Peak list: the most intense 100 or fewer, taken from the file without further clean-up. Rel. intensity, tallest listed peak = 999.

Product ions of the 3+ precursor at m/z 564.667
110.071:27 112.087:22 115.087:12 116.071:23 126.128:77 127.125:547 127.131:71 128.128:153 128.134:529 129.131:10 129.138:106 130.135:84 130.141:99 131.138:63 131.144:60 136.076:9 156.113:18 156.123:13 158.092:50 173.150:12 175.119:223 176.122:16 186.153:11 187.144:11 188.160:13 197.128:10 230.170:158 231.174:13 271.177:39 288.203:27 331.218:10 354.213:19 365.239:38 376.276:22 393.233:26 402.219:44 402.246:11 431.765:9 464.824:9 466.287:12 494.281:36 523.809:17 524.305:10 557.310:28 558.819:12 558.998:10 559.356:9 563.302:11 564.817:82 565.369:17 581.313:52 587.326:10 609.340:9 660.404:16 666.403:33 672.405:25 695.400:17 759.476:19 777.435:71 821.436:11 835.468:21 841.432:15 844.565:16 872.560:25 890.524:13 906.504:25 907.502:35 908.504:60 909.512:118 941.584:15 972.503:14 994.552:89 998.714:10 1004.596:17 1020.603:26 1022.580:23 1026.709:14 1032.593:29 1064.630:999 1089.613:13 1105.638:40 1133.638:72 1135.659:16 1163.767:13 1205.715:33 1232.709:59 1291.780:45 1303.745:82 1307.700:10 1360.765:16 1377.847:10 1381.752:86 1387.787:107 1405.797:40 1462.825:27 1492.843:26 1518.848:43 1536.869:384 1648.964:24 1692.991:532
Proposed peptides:
- [TMT6plex]-GDK[TMT6plex]LC[Carbamidomethyl]TVATLR (0.99)
PTMs: a TMT 6/10/11-plex tag on the N-terminus, a TMT 6/10/11-plex tag on K3 and carbamidomethylation on C5
Calculated mass: 1690.9806 Da
Share of listed intensity explained: 44%
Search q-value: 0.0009
From protein: Albumin (ALB, P02768)
Position in protein: 95-105
Protein's organism: Homo sapiens
Peptide ends: one end was not made by the enzyme
Residues whose order the peaks leave open: none
Fragment ions: 175.119 (y(1)) | 288.203 (y(2)) | 559.356 (y(5)) | 660.404 (y(6)) | 1405.797 (y(10)) | 402.219 (b(2)) | 759.476 (b(3)) | 872.560 (b(4)) | 1032.593 (b(5)) | 1133.638 (b(6)) | 1232.709 (b(7)) | 1303.745 (b(8)) | 158.092 (y(1)-NH3) | 271.177 (y(2)-NH3) | 844.565 (a(4)) | 1004.596 (a(5)) | 1105.638 (a(6)) | 112.087 (R-NH3 immonium) | 230.170 (whole tag) | 126.128 (reporter ion) | 127.125 (reporter ion) | 127.131 (reporter ion) | 128.128 (reporter ion) | 128.134 (reporter ion) | 129.131 (reporter ion) | 129.138 (reporter ion) | 130.135 (reporter ion) | 130.141 (reporter ion) | 131.138 (reporter ion) | 131.144 (reporter ion) | 176.122 (y(1)+i) | 231.174 (whole tag+i)

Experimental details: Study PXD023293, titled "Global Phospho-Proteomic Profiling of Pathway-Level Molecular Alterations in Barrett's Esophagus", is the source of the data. Organism(s): Homo sapiens. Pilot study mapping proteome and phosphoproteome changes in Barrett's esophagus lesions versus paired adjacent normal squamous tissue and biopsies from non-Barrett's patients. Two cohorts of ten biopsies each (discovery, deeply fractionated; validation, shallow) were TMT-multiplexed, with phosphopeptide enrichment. Experimental condition: material: esophageal biopsy; multiplexed: Barrett's esophagus, paired adjacent normal and non-Barrett's control biopsies. The proteins had been digested by trypsin. The instrument was Q Exactive HF-X. Peaks come from MaxQuant's processed lists, in which most multiply charged fragments are given as 1+.